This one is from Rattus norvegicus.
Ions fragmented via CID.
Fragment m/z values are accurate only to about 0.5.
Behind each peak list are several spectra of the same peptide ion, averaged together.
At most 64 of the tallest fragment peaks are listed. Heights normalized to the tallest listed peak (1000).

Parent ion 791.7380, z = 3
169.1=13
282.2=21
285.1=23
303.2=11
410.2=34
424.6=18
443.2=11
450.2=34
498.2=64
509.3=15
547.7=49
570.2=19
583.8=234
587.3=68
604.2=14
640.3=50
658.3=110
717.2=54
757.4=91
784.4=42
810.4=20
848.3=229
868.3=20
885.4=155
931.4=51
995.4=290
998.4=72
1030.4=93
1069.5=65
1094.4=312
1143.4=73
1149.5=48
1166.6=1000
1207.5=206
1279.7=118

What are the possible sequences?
{"HM[+15.9949]LGDFMFVIPALQVAHFQR": 0.99}

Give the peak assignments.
{"303.2": "y2", "450.2": "y3", "498.2": "b8^2+", "547.7": "b9^2+", "570.2": "b5", "583.8": "y10^2+", "587.3": "y4", "658.3": "y5", "717.2": "b6", "757.4": "y6", "848.3": "b7", "885.4": "y7", "995.4": "b8", "998.4": "y8", "1069.5": "y9", "1094.4": "b9", "1149.5": "y10-17", "1166.6": "y10", "1207.5": "b10", "1279.7": "y11"}

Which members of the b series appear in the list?
b5, b6, b7, b8, b9 and b10.

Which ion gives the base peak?
It is y10 at m/z 1166.6: the last 10 residues (PALQVAHFQR), charge 1+.

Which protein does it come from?
Pyrethroid hydrolase Ces2a (Ces2a, Q8K3R0), residues 408 to 427.